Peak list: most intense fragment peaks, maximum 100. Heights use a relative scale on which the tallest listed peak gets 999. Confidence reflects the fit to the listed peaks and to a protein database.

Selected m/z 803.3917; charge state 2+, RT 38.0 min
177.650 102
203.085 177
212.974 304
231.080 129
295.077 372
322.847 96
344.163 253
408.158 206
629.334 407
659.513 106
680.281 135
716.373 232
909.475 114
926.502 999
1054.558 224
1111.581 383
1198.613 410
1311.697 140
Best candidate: M[Oxidation]M[Oxidation]LSGGAPLSPQTQR
Match probability: 99%
Mods: oxidation on M1 and oxidation on M2 | Calculated mass: 1604.7651 Da | Mass error: +2.4 ppm | Explained intensity: 81% | Bonds covered: 7 of 14 | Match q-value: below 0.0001 | Protein: long-chain-fatty-acid--CoA ligase (ACSL4, F1MBW3) | Residues: 440-454
Peaks accounted for: 231.08 = b2-CH4SO; 295.08 = b2; 344.16 = b3-CH4SO; 408.16 = b3; 629.33 = y5; 716.37 = y6; 909.48 = y8-NH3; 926.50 = y8; 1054.56 = y10; 1111.58 = y11; 1198.61 = y12; 1311.70 = y13

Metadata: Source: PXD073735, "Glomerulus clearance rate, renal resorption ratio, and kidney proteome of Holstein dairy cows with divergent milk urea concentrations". Source organism: Bos taurus. Sample details: strain: German Holstein; material: kidney cortex and medulla; medium: total mixed ration, 15% crude protein. Enzymatic digestion was performed using trypsin. Tandem mass spectra were obtained on Q Exactive HF.